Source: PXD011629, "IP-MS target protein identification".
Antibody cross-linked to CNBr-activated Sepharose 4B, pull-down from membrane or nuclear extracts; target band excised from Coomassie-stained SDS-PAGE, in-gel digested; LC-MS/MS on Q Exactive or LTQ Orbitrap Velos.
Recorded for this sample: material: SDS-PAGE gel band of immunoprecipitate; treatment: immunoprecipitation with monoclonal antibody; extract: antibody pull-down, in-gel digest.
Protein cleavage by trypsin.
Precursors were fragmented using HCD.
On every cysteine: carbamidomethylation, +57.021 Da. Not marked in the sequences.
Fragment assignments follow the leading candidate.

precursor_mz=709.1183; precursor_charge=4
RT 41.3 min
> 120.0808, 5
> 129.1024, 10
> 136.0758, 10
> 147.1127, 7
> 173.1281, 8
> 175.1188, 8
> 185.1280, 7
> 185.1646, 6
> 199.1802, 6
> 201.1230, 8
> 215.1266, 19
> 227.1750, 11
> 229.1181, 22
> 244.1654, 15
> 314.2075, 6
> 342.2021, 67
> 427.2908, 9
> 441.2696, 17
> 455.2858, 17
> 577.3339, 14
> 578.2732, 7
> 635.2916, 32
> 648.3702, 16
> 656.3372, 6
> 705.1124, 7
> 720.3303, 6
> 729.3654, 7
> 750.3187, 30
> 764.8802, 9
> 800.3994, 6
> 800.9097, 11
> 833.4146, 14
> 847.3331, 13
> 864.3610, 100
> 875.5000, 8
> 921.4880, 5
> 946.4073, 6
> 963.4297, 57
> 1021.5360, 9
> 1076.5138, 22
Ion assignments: 800.9097 is y13^2, 175.1188 is y1, 656.3372 is b5, 921.4880 is y15^2
ID: RLEEQHAQQLSLLIAEQEREQER
Reliability: tentative, 60%